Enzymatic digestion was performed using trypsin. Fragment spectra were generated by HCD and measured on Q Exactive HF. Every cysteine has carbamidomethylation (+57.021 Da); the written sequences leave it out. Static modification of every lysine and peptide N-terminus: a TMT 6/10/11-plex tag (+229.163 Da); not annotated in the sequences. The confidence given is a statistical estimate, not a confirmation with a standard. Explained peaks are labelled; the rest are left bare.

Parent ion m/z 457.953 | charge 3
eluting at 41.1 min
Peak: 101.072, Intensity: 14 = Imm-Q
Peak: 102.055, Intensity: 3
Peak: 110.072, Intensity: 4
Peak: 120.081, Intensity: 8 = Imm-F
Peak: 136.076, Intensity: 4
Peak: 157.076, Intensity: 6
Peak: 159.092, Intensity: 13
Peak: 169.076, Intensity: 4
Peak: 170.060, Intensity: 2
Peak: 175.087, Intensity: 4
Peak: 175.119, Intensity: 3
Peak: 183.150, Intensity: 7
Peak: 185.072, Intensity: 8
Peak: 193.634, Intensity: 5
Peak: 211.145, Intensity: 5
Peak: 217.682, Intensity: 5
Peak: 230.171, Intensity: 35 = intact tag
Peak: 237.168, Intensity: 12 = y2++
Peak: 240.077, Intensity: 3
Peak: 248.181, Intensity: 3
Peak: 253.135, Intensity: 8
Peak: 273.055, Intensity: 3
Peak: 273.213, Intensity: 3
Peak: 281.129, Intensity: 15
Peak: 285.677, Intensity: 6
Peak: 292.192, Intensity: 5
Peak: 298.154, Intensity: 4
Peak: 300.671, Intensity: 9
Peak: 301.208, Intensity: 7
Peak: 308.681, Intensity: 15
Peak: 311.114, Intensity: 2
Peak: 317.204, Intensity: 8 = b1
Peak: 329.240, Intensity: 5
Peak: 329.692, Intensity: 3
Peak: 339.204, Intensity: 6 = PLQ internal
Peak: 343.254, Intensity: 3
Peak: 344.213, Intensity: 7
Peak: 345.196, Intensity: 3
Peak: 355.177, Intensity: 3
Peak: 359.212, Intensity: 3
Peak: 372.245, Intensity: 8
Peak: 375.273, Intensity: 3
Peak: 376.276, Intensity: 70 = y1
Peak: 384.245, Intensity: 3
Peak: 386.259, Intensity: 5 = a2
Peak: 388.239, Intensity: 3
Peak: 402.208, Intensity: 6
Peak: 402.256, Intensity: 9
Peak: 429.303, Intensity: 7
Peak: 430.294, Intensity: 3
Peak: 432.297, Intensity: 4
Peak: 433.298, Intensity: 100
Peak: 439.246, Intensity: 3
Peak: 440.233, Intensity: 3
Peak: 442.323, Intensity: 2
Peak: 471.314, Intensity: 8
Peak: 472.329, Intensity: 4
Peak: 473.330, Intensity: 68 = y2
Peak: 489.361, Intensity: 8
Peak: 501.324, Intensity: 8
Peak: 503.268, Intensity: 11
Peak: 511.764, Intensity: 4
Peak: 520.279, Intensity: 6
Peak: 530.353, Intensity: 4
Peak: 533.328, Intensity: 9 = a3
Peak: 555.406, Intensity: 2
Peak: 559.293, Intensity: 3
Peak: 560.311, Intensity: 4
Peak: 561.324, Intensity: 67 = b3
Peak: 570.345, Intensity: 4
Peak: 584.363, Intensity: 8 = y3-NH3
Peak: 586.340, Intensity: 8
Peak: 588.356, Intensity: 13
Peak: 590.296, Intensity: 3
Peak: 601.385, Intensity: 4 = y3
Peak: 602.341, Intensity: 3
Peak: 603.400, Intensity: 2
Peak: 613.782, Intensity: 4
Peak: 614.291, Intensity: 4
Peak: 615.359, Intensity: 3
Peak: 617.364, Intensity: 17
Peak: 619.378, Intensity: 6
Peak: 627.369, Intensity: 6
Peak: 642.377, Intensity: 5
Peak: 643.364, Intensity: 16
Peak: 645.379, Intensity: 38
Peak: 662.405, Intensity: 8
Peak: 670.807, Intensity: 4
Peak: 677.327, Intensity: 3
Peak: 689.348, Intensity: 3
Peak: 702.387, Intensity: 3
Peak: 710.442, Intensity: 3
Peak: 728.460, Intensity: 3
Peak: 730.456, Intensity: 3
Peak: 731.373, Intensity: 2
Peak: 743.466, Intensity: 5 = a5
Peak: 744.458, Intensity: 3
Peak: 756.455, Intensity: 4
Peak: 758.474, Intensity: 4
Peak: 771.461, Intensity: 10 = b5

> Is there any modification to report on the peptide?
Nope.

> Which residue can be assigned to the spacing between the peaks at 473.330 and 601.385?
The distance between the peaks is 128.055, which fits the residue mass of glutamine (Q), 128.059.

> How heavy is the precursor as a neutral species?
In daltons, 1370.837, from (m/z − 1.00728) × 3.

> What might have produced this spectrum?
SPFPLQPK (probable, 90%)

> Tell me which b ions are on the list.
b1, b3 and b5.

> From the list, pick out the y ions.
y1, y2 and y3.

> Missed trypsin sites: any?
Missed sites: 0.